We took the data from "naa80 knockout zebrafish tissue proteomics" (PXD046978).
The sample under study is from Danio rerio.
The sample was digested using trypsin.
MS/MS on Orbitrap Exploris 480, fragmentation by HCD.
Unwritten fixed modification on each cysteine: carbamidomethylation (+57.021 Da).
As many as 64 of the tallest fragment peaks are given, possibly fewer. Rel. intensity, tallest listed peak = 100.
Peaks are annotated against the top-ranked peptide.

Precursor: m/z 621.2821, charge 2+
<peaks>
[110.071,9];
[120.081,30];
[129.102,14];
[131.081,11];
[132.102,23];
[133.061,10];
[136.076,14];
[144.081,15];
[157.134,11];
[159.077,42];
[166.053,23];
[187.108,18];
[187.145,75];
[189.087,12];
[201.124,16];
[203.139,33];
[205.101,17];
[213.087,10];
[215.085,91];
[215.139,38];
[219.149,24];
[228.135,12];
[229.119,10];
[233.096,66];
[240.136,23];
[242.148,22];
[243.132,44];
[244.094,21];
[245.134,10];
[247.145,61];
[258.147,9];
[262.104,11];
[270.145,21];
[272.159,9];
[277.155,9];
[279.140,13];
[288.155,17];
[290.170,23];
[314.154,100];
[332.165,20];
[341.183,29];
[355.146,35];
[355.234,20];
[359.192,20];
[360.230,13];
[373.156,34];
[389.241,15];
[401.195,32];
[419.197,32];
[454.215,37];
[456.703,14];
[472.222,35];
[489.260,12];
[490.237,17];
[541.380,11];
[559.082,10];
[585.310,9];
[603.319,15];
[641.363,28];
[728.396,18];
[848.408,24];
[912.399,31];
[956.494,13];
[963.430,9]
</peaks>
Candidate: no reliable match
Precursor neutral mass: 1240.550 Da